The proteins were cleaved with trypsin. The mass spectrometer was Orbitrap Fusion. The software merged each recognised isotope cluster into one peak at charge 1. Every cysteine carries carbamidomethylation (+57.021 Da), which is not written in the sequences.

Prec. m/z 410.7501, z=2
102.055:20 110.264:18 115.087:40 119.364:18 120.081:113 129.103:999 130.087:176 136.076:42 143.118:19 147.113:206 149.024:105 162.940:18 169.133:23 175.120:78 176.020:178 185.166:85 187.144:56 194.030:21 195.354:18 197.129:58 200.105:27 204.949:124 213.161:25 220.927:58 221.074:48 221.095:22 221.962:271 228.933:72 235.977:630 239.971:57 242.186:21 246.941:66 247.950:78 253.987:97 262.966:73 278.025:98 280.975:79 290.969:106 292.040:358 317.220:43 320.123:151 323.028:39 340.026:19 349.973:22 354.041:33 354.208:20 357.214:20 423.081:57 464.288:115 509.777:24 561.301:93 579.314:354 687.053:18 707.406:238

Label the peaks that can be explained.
[(147.113, "y1 +K"), (317.220, "y3 +GI"), (464.288, "y4 +F"), (579.314, "y5 +D"), (707.406, "y6 +K"), (354.208, "y6 2+"), (242.186, "b2 +LK"), (357.214, "b3 +D"), (561.301, "b5 +FG"), (129.103, "y1-H2O"), (130.087, "y1-NH3"), (320.123, "DFG internal"), (120.081, "Imm-F")]

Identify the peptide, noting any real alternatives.
LKDFGIK
Est. probability: 99%
Next best: -

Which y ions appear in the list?
y1, y3, y4, y5 and y6.